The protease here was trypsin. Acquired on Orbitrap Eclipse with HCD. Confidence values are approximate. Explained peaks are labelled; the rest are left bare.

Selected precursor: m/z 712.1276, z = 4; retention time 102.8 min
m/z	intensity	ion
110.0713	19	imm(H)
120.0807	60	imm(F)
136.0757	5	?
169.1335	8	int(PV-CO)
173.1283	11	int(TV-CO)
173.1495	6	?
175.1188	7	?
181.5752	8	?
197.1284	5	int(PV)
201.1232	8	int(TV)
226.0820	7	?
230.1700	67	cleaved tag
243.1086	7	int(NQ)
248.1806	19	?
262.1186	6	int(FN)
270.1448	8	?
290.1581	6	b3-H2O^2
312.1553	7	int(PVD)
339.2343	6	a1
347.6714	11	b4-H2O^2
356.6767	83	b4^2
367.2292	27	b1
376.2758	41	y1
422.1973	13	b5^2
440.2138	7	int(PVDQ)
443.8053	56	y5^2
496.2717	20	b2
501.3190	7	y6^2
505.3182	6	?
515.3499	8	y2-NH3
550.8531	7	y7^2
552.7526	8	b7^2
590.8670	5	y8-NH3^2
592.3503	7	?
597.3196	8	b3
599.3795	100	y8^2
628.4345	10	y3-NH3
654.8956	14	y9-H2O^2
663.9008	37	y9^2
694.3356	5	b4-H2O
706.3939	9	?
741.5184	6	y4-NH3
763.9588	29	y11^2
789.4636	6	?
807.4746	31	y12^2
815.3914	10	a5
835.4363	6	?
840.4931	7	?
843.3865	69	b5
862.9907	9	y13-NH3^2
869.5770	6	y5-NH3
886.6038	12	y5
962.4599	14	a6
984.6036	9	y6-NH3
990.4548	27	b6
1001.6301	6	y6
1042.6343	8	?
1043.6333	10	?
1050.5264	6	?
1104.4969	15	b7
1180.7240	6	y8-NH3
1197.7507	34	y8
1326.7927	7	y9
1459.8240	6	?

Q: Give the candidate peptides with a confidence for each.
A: [TMT6plex]-HETDMFNQSTVEPVDQLLRK[TMT6plex] - 0.99

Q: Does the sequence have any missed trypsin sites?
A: Yes, 1; the enzyme did not cut after R19.

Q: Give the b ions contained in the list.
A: b1, b2, b3, b4, b5, b6 and b7.

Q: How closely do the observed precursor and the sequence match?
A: The calculated m/z is 712.1284, so the error is -1.2 ppm.

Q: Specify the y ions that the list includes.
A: y1, y5, y6, y7, y8, y9, y11 and y12.